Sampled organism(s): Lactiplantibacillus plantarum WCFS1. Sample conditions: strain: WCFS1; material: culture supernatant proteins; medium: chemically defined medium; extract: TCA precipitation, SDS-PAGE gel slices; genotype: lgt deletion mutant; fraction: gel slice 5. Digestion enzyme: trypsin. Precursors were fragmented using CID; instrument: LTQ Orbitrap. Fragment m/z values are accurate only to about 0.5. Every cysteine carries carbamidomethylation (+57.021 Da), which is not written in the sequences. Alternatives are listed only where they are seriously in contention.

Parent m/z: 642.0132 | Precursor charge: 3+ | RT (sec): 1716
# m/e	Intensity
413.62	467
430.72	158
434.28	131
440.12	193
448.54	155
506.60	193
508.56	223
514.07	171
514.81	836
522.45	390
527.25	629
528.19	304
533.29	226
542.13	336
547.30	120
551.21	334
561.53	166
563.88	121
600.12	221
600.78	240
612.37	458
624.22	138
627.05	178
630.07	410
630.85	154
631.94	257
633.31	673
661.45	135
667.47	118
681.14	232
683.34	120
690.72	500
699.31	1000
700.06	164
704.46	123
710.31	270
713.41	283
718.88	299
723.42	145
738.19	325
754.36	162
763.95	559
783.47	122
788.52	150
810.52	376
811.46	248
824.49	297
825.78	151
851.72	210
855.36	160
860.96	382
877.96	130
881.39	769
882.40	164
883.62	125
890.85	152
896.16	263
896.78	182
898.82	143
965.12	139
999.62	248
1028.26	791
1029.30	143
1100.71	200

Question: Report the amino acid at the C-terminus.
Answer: Lysine, written K.

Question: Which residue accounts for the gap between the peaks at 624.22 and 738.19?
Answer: Gap 113.97: asparagine (N), residue mass 114.04.

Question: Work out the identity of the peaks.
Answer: 448.54 -> b9++, 514.81 -> y9++, 522.45 -> b10++, 527.25 -> b5, 547.30 -> y5, 551.21 -> b11++, 624.22 -> b6, 699.31 -> y13++, 738.19 -> b7, 810.52 -> b15++, 860.96 -> b16++, 881.39 -> y8, 882.40 -> y8 13C, 1028.26 -> y9, 1029.30 -> y9 13C

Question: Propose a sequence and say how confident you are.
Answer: ISKVVPNSAFGYNLETGK
Posterior probability: 0.99

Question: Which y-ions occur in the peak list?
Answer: y5, y8, y9 and y13.

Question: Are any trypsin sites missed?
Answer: 1; cleavage was missed after K3.

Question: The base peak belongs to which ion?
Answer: You are looking at y13++ at m/z 699.31, which corresponds to the last 13 residues (PNSAFGYNLETGK), charge 2+.

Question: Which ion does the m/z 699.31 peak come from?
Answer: Ion y13++ is the peak at m/z 699.31: the last 13 residues (PNSAFGYNLETGK), charge 2+.